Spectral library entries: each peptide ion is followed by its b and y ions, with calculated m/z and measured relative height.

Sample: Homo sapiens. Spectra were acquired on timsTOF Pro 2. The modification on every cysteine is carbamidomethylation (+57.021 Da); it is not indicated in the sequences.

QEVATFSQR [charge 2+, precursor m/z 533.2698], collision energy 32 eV
  390.21 | 0.356 = y3+
  428.21 | 0.417 = b4+
  537.28 | 0.409 = y4+
  638.33 | 0.515 = y5+
  709.36 | 1.000 = y6+
  808.43 | 0.341 = y7+
  891.42 | 0.561 = b8+

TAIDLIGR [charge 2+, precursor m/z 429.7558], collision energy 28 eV
  232.14 | 0.287 = y2+
  286.18 | 0.362 = b3+
  345.22 | 0.299 = y3+
  401.20 | 0.346 = b4+
  458.31 | 0.295 = y4+
  573.34 | 0.795 = y5+
  686.42 | 1.000 = y6+
  757.46 | 0.248 = y7+

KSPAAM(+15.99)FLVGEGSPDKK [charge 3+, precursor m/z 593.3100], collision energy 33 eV
  228.13 | 0.076 = b5++
  390.23 | 0.763 = y3+
  409.21 | 0.602 = y8++
  455.26 | 0.407 = b5+
  487.29 | 0.161 = y4+
  574.32 | 0.585 = y5+
  602.30 | 0.432 = b6+
  631.34 | 0.704 = y6+
  749.37 | 0.331 = b7+
  752.36 | 0.415 = b15++
  760.38 | 0.356 = y7+
  781.90 | 0.568 = y15++
  816.41 | 0.619 = b16++
  817.41 | 1.000 = y8+
  862.45 | 0.466 = b8+
  916.47 | 0.339 = y9+

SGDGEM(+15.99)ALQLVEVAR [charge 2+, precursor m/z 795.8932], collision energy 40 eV
  446.15 | 0.670 = b5+
  474.27 | 1.000 = y4+
  573.34 | 0.651 = y5+
  593.19 | 0.812 = b6+
  664.22 | 0.538 = b7+
  814.48 | 0.642 = y7+
  905.37 | 0.434 = b9+
  927.56 | 0.509 = y8+
  998.60 | 0.727 = y9+
  1018.45 | 0.226 = b10+
  1117.52 | 0.094 = b11+
  1145.63 | 0.660 = y10+
  1246.56 | 0.104 = b12+
  1274.68 | 0.236 = y11+
  1331.70 | 0.453 = y12+

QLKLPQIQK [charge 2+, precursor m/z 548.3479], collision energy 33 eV
  275.17 | 0.624 = y2+
  388.26 | 0.540 = y3+
  483.33 | 0.433 = b4+
  516.31 | 0.556 = y4+
  580.38 | 0.405 = b5+
  613.37 | 1.000 = y5+
  708.44 | 0.438 = b6+
  726.45 | 0.680 = y6+
  821.52 | 0.281 = b7+
  854.55 | 0.405 = y7+
  949.58 | 0.219 = b8+
  967.63 | 0.522 = y8+

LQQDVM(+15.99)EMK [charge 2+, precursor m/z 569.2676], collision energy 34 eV
  278.15 | 0.855 = y2+
  485.24 | 1.000 = b4+
  554.23 | 0.759 = y4+
  653.30 | 0.916 = y5+
  768.33 | 1.000 = y6+
  896.39 | 0.626 = y7+
  1024.44 | 0.603 = y8+

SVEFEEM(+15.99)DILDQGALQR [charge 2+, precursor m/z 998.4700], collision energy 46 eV
  303.18 | 0.430 = y2+
  316.15 | 0.664 = b3+
  416.26 | 0.805 = y3+
  463.22 | 0.508 = b4+
  487.30 | 0.359 = y4+
  544.32 | 0.320 = y5+
  592.26 | 0.383 = b5+
  672.38 | 0.648 = y6+
  721.30 | 0.516 = b6+
  787.41 | 1.000 = y7+
  868.34 | 0.266 = b7+
  900.49 | 0.438 = y8+
  1013.57 | 0.484 = y9+
  1096.45 | 0.539 = b9+
  1128.60 | 0.328 = y10+
  1209.53 | 0.492 = b10+
  1275.64 | 0.656 = y11+
  1324.56 | 0.227 = b11+
  1404.68 | 0.430 = y12+
  1533.72 | 0.344 = y13+
  1580.68 | 0.250 = b14+